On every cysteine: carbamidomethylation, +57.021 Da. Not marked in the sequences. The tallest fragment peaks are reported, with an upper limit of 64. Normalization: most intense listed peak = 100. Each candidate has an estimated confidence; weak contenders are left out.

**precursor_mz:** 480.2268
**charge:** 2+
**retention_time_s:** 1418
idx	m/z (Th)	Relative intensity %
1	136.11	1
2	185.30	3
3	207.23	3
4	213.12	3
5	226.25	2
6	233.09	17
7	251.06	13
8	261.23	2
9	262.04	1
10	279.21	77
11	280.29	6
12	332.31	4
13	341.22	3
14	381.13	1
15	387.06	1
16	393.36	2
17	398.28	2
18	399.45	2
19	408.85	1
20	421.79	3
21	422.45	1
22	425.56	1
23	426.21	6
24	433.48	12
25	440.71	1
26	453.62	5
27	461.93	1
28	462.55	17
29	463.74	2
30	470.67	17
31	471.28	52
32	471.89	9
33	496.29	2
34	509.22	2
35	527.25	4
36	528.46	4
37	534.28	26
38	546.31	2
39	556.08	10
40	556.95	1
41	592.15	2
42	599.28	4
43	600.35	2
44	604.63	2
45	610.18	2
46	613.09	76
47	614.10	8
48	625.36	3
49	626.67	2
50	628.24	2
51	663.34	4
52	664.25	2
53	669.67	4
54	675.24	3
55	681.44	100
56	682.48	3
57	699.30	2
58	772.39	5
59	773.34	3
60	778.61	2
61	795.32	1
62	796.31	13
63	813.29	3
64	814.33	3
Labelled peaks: y3 +ANK (332.31), y4 +T (433.48), y5 +T (534.28), y6 +F (681.44), y6^2+ (341.22), b2 +YD (279.21), b3 +F (426.21), b4 +T (527.25), b5 +T (628.24), b6 +A (699.30), b7 +N (813.29), y6-H2O (663.34), b4-H2O (509.22), b5-H2O (610.18), a2 (251.06), y7 or b7-NH3 (796.31), parent-H2O^2+ (471.28), y6-H2O isotope (664.25), y6 isotope (682.48)
Peptide: YDFTTANK
Match probability: 0.99
Alternative assignments: none in contention
Modifications: none
Precursor error: -0.6 ppm
Intensity explained: 58%
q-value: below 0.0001
Precursor neutral mass: 958.439 Da
Residues whose order the peaks leave open: Y1-D2

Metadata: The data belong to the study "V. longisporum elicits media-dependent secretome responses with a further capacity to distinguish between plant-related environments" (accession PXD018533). The sample was sourced from Verticillium longisporum. Recorded for this sample: strain: Vl43; material: culture supernatant (exoproteome); medium: simulated xylem medium; time: 4 days in test medium after 4 days pre-culture. The enzyme used for digestion was trypsin. The peptide ions were fragmented by CID; the mass spectrometer was LTQ Orbitrap Velos. Low-resolution MS/MS; allow 0.5 m/z on fragment masses.